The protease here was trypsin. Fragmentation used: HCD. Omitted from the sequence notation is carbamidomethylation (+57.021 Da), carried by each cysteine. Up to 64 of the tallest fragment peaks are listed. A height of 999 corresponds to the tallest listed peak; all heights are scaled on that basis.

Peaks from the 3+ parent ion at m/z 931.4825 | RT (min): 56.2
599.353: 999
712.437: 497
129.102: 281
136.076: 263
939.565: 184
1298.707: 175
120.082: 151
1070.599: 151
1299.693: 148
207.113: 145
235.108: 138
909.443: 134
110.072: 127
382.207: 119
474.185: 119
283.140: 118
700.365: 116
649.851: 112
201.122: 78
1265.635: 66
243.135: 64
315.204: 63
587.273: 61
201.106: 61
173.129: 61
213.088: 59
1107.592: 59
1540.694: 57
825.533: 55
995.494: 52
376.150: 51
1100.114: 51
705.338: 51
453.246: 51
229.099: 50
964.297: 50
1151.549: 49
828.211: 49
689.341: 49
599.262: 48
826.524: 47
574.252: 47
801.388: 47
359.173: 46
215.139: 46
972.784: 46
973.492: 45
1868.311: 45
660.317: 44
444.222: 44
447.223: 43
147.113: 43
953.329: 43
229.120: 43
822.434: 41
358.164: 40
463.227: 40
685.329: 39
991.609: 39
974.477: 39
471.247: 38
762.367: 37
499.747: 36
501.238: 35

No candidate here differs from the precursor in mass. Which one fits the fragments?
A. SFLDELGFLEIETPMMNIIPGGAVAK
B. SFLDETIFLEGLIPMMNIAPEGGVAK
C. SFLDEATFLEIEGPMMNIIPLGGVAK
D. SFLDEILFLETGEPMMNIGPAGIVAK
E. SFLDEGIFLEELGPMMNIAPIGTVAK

A: SFLDELGFLEIETPMMNIIPGGAVAK. Number of matched b and y ions: 15 for A, 3 for B, 3 for C, 10 for D and 7 for E.

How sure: almost certain, 99%
Assignments:
y1	147.113
y7	599.353
y8	712.437
y9	825.533
y10	939.565
y11	1070.599
y13	1298.707
y13²⁺	649.851
y14²⁺	700.365
b2	235.108
b4	463.227
b6	705.338
b7	762.367
b8	909.443
b10	1151.549
y1-H2O	129.102
y2-NH3	201.122
b5-H2O	574.252
a2	207.113
internal PM-CO	201.106
internal EL-CO	215.139
internal PM	229.099
internal LD	229.120
internal EL	243.135
internal PGGA	283.140
internal LDE	358.164
internal MNI	359.173
internal PGGAV	382.207
internal ELGF	447.223
internal PGGAVA	453.246
internal LDEL	471.247
internal PMMN	474.185
internal PMMNI	587.273
immonium F	120.082